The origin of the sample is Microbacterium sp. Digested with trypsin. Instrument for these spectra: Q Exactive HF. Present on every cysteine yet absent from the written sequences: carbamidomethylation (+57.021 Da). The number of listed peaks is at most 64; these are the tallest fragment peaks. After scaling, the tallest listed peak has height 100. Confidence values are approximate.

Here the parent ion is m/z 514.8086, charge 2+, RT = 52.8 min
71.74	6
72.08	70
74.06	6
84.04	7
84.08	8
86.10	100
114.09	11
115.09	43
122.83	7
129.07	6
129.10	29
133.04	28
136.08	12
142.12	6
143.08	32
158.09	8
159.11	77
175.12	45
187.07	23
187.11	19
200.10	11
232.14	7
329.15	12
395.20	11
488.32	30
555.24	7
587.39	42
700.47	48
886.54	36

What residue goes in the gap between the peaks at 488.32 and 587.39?
The residue matching the gap of 99.07 is valine (V), residue mass 99.07.

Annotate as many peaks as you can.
{"immonium V": 72.08, "immonium T": 74.06, "immonium E-H2O": 84.04, "immonium L/I": 86.10, "a2": 115.09, "int AG": 129.07, "b2": 143.08, "y1-NH3": 158.09, "y1": 175.12, "int GE": 187.07, "b3": 200.10, "b4": 329.15, "y4": 488.32, "y5": 587.39, "y6": 700.47, "y8": 886.54}

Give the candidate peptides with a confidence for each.
1) AAGELVTLVR (confidence 99%)